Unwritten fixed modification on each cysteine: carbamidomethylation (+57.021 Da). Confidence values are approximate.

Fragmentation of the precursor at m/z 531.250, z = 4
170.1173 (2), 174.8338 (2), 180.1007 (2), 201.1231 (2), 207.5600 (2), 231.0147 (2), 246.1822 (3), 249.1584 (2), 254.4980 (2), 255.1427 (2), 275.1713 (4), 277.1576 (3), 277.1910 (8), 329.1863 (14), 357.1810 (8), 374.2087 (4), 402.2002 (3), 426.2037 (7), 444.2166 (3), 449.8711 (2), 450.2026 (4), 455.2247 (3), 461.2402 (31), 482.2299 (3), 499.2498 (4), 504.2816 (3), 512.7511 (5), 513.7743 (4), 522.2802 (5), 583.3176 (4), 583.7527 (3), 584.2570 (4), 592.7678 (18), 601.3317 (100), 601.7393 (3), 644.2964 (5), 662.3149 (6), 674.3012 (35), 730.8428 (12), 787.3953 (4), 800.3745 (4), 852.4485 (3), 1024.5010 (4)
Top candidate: QAELGYLYCGDHGAGHFVK
Assignment confidence: 90%
Elemental formula: C95H136N26O28S | Share of listed intensity explained: 29% | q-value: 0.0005 | Source protein: 6-phosphogluconate dehydrogenase, NADP(+)-dependent, decarboxylating (gndA, A0A0D8FRN7) | Location: 169-187 | Protein's organism: Ferrimicrobium acidiphilum | Neutral mass: 2120.971 Da | Order taken from the database: Q1-G5, G10-D11, H12-F17, V18-K19
Marked peaks:
  246.1822 y2
  449.8711 y12³⁺
  482.2299 b5-NH3
  499.2498 b5
  512.7511 y10²⁺
  584.2570 y11-NH3²⁺
  592.7678 y11²⁺
  662.3149 b6
  674.3012 y12²⁺
  730.8428 y13²⁺
  852.4485 y8
  1024.5010 y10

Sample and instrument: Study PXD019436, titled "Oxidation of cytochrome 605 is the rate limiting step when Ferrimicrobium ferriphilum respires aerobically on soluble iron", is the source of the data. Taxon: Ferrimicrobium acidiphilum DSM 19497. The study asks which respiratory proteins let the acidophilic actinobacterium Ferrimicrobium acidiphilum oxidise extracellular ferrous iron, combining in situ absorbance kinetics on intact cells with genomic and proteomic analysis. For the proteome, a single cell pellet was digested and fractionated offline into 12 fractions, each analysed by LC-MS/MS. Protein cleavage by trypsin. Note that the data were acquired on Orbitrap Fusion with HCD fragmentation.